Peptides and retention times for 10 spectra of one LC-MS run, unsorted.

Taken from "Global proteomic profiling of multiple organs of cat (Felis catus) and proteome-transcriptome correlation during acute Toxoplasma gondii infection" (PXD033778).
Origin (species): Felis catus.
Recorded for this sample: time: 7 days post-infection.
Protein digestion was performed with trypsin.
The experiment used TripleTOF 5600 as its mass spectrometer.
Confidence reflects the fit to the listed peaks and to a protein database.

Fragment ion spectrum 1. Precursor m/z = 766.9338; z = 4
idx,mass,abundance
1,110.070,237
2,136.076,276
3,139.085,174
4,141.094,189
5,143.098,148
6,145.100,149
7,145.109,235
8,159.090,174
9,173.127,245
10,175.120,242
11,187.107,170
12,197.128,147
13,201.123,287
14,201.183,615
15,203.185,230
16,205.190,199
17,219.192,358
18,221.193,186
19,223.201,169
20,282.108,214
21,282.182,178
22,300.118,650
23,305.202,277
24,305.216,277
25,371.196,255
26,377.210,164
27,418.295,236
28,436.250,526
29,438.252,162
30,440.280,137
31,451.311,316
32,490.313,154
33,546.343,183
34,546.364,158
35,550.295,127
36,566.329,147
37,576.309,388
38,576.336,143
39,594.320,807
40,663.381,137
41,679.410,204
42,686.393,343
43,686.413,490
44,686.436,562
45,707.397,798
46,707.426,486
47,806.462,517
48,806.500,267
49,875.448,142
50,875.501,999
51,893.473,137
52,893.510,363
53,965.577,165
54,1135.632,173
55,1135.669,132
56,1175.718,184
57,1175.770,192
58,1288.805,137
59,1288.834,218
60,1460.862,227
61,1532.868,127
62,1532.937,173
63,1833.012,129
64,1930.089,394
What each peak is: 875.501 -> b_6-H2O, 594.320 -> b_3, 707.397 -> b_4, 300.118 -> PSD internal, 436.250 -> b_1, 806.462 -> b_5, 686.413 -> y_6, 1930.089 -> y_16, 576.309 -> b_3-H2O, 893.510 -> b_6, 175.120 -> y_1, 1460.862 -> y_11, 1288.834 -> y_9, 282.108 -> PSD-H2O internal, 679.410 -> a_4, 1175.718 -> y_8, 1135.632 -> b_8, 377.210 -> y_3, 566.329 -> a_3, 1833.012 -> y_15
Best candidate: [iTRAQ8plex]-MGTLVSLEPSDVAGDIGK[iTRAQ8plex]PVLTTR (99%)
Elution time: 36.8 minutes

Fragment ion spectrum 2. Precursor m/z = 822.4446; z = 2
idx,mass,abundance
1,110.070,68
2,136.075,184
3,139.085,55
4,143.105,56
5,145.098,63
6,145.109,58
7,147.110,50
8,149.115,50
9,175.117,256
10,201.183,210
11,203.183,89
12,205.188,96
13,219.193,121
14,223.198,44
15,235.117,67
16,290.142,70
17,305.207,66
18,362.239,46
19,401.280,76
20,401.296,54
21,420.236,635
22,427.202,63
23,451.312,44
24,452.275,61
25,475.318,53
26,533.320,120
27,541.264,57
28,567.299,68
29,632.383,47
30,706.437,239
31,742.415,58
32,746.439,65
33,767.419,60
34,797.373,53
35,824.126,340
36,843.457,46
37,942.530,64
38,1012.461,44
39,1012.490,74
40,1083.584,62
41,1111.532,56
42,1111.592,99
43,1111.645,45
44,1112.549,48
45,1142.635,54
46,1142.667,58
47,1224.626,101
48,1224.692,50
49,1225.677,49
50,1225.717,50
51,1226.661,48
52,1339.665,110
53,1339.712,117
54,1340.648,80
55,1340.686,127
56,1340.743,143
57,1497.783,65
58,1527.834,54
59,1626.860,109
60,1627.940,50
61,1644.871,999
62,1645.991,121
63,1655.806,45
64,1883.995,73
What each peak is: 420.236 -> b_1, 175.117 -> y_1, 533.320 -> b_2, 1224.626 -> y_10, 1012.490 -> y_8, 290.142 -> y_2, 110.070 -> imm. H, 746.439 -> b_4, 427.202 -> y_3, 767.419 -> y_6, 632.383 -> b_3
Best candidate: [iTRAQ8plex]-DIVNMLLNHDR (99%)
Elution time: 35.2 minutes

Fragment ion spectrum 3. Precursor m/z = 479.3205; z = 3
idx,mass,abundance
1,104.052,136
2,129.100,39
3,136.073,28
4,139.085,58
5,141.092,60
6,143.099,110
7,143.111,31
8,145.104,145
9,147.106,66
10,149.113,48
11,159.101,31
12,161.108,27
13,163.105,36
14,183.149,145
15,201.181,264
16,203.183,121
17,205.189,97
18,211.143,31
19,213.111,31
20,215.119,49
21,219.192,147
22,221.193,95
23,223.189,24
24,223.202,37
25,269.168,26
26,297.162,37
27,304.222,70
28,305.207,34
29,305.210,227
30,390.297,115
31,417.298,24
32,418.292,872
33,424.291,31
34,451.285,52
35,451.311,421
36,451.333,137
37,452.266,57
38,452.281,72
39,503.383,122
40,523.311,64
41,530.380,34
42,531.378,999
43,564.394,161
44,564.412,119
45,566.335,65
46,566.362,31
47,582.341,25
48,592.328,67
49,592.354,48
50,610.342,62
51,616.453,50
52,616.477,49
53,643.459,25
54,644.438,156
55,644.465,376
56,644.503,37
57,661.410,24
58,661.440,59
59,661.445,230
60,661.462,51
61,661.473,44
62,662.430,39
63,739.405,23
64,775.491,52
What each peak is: 531.378 -> b_2, 418.292 -> b_1, 451.311 -> y_1, 644.465 -> b_3, 305.210 -> intact tag, 564.394 -> y_2, 644.438 -> y_3-NH3, 183.149 -> PL-CO internal, 104.052 -> imm. M, 503.383 -> a_2, 390.297 -> a_1, 775.491 -> b_4, 661.462 -> y_3, 616.477 -> a_3, 211.143 -> PL internal
Best candidate: [iTRAQ8plex]-LLLMPLK[iTRAQ8plex] (99%)
Elution time: 36.7 minutes

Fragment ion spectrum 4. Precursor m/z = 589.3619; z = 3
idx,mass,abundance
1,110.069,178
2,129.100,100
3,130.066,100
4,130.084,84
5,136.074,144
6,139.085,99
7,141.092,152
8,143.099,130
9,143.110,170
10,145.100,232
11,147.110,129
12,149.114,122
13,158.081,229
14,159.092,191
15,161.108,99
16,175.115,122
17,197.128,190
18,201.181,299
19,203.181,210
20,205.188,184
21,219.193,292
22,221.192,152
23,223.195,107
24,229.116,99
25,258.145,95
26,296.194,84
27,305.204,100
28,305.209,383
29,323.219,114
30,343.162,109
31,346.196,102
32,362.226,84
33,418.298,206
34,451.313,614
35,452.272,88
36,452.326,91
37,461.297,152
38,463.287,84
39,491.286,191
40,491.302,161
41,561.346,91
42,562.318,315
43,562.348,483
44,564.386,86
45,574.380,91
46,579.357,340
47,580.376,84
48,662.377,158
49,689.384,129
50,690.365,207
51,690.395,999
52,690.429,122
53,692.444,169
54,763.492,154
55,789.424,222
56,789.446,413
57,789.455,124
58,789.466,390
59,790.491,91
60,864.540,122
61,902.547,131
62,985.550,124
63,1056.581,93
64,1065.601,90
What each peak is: 690.395 -> b_3, 451.313 -> y_1, 562.348 -> y_2-NH3, 305.209 -> intact tag, 562.318 -> b_2, 159.092 -> imm. W, 491.286 -> b_1, 692.444 -> y_3, 662.377 -> a_3, 763.492 -> y_4, 902.547 -> b_5, 789.455 -> b_4, 864.540 -> y_5, 463.287 -> a_1
Best candidate: [iTRAQ8plex]-WAQVLTALQK[iTRAQ8plex] (99%)
Elution time: 40.5 minutes

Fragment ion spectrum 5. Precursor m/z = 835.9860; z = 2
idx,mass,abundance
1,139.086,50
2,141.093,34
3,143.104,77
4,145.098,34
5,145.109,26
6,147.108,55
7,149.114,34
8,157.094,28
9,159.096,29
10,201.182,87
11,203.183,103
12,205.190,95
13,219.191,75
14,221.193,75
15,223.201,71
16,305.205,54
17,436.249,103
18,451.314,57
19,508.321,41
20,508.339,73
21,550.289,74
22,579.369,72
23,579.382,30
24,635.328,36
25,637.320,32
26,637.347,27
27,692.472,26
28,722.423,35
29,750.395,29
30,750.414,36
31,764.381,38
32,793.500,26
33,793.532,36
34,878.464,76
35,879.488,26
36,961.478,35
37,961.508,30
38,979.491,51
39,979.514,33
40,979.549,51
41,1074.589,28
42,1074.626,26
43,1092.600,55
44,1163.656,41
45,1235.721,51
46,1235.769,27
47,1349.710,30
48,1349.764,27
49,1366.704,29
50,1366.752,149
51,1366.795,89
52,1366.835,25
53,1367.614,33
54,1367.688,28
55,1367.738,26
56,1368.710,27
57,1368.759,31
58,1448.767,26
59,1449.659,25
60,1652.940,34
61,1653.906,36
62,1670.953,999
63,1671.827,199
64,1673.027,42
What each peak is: 436.249 -> b_1, 878.464 -> b_5, 550.289 -> b_2, 508.339 -> y_2, 451.314 -> y_1, 1092.600 -> b_7, 1235.721 -> y_9, 1163.656 -> b_8, 750.414 -> b_4, 979.514 -> b_6, 637.320 -> b_3, 579.382 -> y_3, 961.508 -> b_6-H2O, 1074.589 -> b_7-H2O, 793.500 -> y_5, 692.472 -> y_4
Best candidate: [iTRAQ8plex]-MNSLQTIAGK[iTRAQ8plex] (99%)
Elution time: 27.0 minutes

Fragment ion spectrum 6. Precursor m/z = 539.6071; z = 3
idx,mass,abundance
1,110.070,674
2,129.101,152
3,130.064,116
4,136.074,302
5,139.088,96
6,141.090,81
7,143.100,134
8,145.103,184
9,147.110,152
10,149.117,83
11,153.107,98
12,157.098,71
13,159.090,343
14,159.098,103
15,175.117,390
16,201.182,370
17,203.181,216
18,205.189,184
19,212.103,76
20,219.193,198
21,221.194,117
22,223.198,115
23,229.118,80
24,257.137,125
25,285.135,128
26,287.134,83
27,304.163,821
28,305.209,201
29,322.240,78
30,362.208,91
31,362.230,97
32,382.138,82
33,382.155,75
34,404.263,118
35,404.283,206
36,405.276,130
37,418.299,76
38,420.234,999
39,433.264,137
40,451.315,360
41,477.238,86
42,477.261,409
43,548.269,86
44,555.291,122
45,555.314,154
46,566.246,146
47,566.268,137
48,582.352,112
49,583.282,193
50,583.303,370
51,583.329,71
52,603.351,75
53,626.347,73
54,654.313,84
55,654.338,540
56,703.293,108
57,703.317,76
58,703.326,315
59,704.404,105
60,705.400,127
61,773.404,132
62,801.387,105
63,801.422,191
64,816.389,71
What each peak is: 420.234 -> b_1, 304.163 -> y_2, 110.070 -> imm. H, 654.338 -> b_3, 175.117 -> y_1, 583.303 -> b_2, 136.074 -> imm. Y, 801.422 -> b_4, 555.314 -> a_2, 566.246 -> y_4, 285.135 -> HF internal, 257.137 -> HF-CO internal, 287.134 -> y_2-NH3, 703.317 -> y_5, 626.347 -> a_3, 816.389 -> y_6
Best candidate: [iTRAQ8plex]-DYAFIHFDER (99%)
Elution time: 29.0 minutes

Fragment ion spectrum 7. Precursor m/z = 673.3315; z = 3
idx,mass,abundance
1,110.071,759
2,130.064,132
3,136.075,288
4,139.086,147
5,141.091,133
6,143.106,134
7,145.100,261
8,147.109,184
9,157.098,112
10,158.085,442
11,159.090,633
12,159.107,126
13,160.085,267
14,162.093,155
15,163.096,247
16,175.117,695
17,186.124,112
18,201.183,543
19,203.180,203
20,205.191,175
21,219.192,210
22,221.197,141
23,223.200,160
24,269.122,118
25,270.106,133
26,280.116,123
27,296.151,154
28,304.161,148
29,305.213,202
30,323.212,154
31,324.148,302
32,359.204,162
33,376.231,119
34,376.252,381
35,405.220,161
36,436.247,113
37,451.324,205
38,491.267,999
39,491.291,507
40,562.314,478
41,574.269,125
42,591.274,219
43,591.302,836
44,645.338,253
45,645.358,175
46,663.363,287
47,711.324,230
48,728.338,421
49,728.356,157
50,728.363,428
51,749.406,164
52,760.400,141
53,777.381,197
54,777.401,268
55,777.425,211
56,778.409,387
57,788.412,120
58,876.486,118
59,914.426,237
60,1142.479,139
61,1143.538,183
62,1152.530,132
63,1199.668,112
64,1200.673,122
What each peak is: 110.071 -> imm. H, 175.117 -> y_1, 159.090 -> imm. W, 562.314 -> b_3, 376.252 -> b_1, 663.363 -> b_4, 777.401 -> b_5, 914.426 -> y_6, 711.324 -> y_5-NH3, 305.213 -> intact tag, 645.358 -> b_4-H2O, 749.406 -> a_5, 728.356 -> y_5, 296.151 -> y_4^2, 304.161 -> y_2, 574.269 -> y_4-NH3, 876.486 -> b_6
Best candidate: [iTRAQ8plex]-ADATNVNNWHWTER (99%)
Elution time: 25.9 minutes

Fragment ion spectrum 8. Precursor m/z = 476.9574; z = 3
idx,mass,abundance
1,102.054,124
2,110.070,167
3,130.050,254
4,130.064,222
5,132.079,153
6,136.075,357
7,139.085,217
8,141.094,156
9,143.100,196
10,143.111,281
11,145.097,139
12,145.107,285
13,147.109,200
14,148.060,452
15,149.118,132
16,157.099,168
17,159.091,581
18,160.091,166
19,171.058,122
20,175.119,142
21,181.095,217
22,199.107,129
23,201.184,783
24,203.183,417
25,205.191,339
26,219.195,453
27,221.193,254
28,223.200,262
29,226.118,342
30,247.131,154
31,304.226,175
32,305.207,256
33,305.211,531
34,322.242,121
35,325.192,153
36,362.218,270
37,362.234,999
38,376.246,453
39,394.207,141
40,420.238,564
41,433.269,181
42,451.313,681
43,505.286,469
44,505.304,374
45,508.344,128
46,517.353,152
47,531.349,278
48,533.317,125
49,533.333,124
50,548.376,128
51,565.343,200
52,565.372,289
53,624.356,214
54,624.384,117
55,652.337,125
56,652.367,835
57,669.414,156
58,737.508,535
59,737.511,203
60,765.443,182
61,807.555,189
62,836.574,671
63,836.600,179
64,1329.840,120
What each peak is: 652.367 -> b_3, 451.313 -> y_1, 305.211 -> intact tag, 505.286 -> b_2, 376.246 -> b_1, 565.372 -> y_3, 624.356 -> a_3, 765.443 -> b_4, 508.344 -> y_2, 102.054 -> imm. E
Best candidate: [iTRAQ8plex]-AEFIVGGK[iTRAQ8plex] (99%)
Elution time: 26.1 minutes

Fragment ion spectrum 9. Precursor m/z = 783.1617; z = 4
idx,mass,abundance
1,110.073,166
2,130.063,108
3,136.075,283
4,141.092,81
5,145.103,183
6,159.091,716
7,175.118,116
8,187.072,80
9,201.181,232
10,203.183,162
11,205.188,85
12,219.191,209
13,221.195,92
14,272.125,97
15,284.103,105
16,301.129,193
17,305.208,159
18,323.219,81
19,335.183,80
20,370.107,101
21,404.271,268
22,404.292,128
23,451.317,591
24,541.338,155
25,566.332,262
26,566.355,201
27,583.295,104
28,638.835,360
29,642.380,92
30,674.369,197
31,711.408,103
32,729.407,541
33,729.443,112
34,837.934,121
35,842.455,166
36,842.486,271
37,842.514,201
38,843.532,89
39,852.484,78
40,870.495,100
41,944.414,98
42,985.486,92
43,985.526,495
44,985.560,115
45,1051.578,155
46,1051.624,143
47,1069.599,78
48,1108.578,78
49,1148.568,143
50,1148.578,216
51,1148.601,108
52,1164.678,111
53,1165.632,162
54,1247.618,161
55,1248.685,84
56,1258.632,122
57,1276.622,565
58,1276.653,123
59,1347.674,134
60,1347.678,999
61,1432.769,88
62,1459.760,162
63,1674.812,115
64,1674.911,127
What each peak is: 1347.678 -> b_9, 159.091 -> imm. W, 451.317 -> y_1, 729.407 -> y_3, 985.526 -> b_6, 638.835 -> b_8^2, 136.075 -> imm. Y, 842.486 -> y_4, 1148.578 -> b_7, 566.355 -> y_2, 301.129 -> WN internal, 110.073 -> imm. H, 541.338 -> b_2, 1051.624 -> y_6-H2O, 1276.653 -> b_8, 1258.632 -> b_8-H2O, 837.934 -> b_12^2, 711.408 -> y_3-H2O, 870.495 -> b_5, 642.380 -> b_3, 187.072 -> DA internal, 852.484 -> b_5-H2O, 1069.599 -> y_6
Best candidate: [iTRAQ8plex]-VHTVEDYQAIVDAEWNILYDK[iTRAQ8plex] (99%)
Elution time: 42.0 minutes

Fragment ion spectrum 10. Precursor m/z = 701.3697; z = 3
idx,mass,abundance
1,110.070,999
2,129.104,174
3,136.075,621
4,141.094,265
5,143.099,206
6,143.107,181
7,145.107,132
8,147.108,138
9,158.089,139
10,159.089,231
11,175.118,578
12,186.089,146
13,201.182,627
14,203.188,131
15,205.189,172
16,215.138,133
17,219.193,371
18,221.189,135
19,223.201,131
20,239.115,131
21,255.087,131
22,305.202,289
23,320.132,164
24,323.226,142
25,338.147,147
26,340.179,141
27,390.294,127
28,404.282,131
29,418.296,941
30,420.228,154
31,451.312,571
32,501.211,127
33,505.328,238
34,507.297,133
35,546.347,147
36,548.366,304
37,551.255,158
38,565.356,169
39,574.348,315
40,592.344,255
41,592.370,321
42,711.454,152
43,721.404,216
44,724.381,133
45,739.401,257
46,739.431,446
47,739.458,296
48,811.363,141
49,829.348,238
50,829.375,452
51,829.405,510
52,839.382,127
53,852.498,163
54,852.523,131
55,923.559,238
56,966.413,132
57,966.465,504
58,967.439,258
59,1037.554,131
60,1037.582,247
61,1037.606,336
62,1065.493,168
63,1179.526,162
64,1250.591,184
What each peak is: 110.070 -> imm. H, 418.296 -> b_1, 136.075 -> imm. Y, 175.118 -> y_1, 829.375 -> y_6, 739.431 -> b_4, 592.370 -> b_3, 574.348 -> b_3-H2O, 1037.582 -> b_7, 505.328 -> b_2, 923.559 -> b_6, 1250.591 -> y_10, 1065.493 -> y_8, 320.132 -> HEA-H2O internal, 338.147 -> HEA internal, 811.363 -> y_6-H2O, 158.089 -> y_1-NH3, 852.523 -> b_5, 390.294 -> a_1, 501.211 -> HEAY internal
Best candidate: [iTRAQ8plex]-LSSFLANVHEAYYQR (99%)
Elution time: 37.7 minutes